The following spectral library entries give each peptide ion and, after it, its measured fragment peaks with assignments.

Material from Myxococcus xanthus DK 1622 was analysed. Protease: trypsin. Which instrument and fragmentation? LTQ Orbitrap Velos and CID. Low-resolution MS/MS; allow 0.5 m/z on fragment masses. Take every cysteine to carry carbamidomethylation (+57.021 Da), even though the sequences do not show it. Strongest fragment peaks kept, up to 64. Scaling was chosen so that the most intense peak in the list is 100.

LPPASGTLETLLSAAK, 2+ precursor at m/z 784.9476
360.3 4
376.2 4 y4
438.3 4 a5
466.5 3 b5
517.4 4
528.3 4
583.3 6
600.3 9
606.4 4 b7-H2O
619.6 4
630.4 6
631.5 5
643.8 4
654.5 6
663.1 9
664.6 6
670.9 6
671.5 4
678.3 3
680.1 42 y14^2
682.4 4
691.7 4
696.5 4
711.3 4
719.8 12 y15-H2O^2
728.9 100 y15^2
737.5 6 b8
740.6 5
741.6 4
749.6 4
750.4 3
757.4 11
759.1 4
766.4 6
767.5 26
768.5 9
775.9 6
776.9 11 parent-NH3^2
831.5 6
832.7 7
945.8 7
969.6 26
970.6 13
971.8 3
1043.6 5
1046.7 7 y10
1084.8 4
1085.6 3
1103.6 11 y11
1104.6 11
1190.7 6 y12
1191.8 9
1192.8 4
1193.7 6 b12
1211.7 6
1212.7 4
1229.7 5
1262.9 4 b13-H2O
1340.9 6
1358.2 4
1358.9 53 y14
1359.7 39 y14+i
1360.9 16
1423.8 4
Confidence in the match: high, 99%

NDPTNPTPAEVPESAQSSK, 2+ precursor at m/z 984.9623
411.2 7 b4-NH3
524.3 9 b5-H2O
542.3 25 b5
607.3 7 y6
705.3 9
711.5 8
723.4 23 b7-NH3
740.3 21 b7
771.4 7 y15^2
780.6 9
784.6 9
828.6 7
833.5 100 y8
834.5 31 y8+i
838.5 23
839.4 16
840.6 7
856.3 22
857.5 20
862.2 14
870.9 61 y17^2
877.9 9
893.5 7
908.4 10 b9
914.2 7
919.2 7 y18-H2O^2
920.5 12
923.7 9
925.6 8
932.5 31 y9
939.4 16
940.6 25
941.5 21
948.4 9
949.3 10
954.0 8
954.7 7
955.6 10
962.6 30
963.5 7
966.6 62
967.5 62
968.5 12
975.8 7
1037.7 11
1061.6 8 y10
1118.6 9 b11-H2O
1119.6 16 b11-NH3
1130.5 24
1131.6 10
1136.6 38 b11
1137.7 16 b11+i
1189.8 9
1191.0 9
1229.7 78 y12
1230.7 32 y12+i
1314.9 12
1315.8 14
1317.9 7
1409.8 13 y14-H2O
1427.9 90 y14
1429.0 40 y14+i
1584.8 24
1648.8 7 b16
Confidence in the match: high, 99%

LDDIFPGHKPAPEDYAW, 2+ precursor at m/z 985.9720
344.1 19 b3
420.3 10
429.2 13 a4
446.2 9
491.2 10
514.3 8
576.2 17 a5
582.6 10
604.3 20 b5
656.1 9
659.4 11
684.5 22 y12^2
709.5 22 b13^2
727.5 10
758.5 13
767.0 13 b14^2
780.3 23 y6
781.3 15 y6+i
796.6 11
814.5 17 y14^2
822.4 13
834.4 9
840.4 13
845.0 8
848.4 14
854.5 20
869.9 9
871.6 68
872.6 19
883.4 9
884.3 40 b16^2
895.5 17 b8
929.7 11
933.9 11
941.5 9
942.5 48
947.5 19
948.5 33 y8
949.5 16 y8+i
950.4 14
964.6 9
968.4 70
969.5 26
1023.5 13 b9
1076.5 21 y9
1077.6 8 y9+i
1078.4 12
1092.5 19
1093.7 9
1152.7 9
1163.7 44
1164.6 24
1191.6 26 b11
1192.6 11 b11+i
1266.7 8
1290.0 8
1310.6 14
1311.7 11
1367.6 100 y12
1368.7 60 y12+i
1369.9 15
1457.8 9
1514.8 12 y13 or b14-H2O
1532.8 9 b14
Confidence in the match: high, 99%